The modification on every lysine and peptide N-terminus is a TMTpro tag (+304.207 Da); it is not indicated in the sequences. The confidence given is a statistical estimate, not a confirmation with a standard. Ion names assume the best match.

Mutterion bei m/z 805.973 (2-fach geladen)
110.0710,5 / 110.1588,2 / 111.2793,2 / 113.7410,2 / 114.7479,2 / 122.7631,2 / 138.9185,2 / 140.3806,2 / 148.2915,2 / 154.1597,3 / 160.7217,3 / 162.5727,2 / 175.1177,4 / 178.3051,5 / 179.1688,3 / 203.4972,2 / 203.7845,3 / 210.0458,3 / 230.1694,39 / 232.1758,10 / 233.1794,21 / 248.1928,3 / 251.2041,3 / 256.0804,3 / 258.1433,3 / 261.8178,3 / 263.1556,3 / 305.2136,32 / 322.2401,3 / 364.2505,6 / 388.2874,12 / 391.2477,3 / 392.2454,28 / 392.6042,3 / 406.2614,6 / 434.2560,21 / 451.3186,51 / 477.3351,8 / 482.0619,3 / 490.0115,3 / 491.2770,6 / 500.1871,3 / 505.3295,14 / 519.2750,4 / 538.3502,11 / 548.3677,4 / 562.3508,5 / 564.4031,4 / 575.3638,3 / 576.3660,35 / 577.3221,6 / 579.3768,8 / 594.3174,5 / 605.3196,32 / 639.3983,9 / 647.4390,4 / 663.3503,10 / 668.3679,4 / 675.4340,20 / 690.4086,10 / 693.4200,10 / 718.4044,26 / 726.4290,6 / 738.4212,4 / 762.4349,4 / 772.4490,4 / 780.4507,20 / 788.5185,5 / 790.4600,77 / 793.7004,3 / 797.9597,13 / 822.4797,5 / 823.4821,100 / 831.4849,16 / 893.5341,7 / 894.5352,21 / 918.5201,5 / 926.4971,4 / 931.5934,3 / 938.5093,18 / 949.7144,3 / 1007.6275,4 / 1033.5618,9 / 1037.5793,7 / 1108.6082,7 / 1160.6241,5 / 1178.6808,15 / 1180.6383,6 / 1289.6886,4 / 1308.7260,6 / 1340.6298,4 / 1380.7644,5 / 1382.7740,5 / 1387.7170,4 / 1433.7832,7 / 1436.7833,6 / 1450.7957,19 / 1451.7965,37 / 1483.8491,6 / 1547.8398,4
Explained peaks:
| m/z | ion |
|---|---|
| 305.2136 | cleaved tag |
| 406.2614 | a1 |
| 434.2560 | b1 |
| 451.3186 | y1 |
| 491.2770 | b2 |
| 562.3508 | y2-NH3 |
| 577.3221 | a3 |
| 579.3768 | y2 |
| 605.3196 | b3 |
| 690.4086 | a4 |
| 693.4200 | y3 |
| 718.4044 | b4 |
| 762.4349 | y4-H2O |
| 780.4507 | y4 |
| 831.4849 | b5 |
| 893.5341 | y5 |
| 918.5201 | b6 |
| 1160.6241 | b8 |
Putative IDs:
* EGNILSNQK (99%)
Modified residues: only the fixed ones
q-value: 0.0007
Source protein: DNA fragmentation factor subunit alpha (Dffa, O54786)
Protein positions: 202-210
Organism: Mus musculus

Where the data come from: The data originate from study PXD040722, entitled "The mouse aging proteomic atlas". Derived from Mus musculus. Experimental condition: strain: C57BL/6J; genotype: wild type; mixed in run: ages 6, 15, 24 and 30 months. Proteins were cut into peptides with trypsin. The measurements were made on Orbitrap Fusion Lumos.